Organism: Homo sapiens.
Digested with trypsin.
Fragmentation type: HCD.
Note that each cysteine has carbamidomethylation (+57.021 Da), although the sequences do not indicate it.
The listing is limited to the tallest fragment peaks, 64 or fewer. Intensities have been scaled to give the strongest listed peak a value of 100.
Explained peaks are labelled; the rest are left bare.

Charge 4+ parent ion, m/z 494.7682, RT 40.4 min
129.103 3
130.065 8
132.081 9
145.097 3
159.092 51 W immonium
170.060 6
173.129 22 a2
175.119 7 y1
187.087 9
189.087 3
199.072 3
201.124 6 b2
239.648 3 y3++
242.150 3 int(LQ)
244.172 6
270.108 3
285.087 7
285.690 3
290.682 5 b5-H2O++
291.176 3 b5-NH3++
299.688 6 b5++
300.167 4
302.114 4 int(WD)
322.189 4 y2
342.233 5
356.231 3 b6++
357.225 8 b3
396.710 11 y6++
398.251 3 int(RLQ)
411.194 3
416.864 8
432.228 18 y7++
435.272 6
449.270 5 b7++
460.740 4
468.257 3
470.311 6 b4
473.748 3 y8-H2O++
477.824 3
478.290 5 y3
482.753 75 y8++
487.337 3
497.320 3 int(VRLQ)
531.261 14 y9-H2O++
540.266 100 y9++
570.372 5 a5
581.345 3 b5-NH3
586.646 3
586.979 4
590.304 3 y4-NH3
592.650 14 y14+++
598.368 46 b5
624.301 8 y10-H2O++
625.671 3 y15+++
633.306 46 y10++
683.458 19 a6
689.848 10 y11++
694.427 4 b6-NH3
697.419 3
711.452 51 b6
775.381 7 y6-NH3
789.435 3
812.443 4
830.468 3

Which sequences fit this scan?
TVRLQLWDTAGQERFR (high)

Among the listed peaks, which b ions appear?
b2, b3, b4, b5, b6 and b7.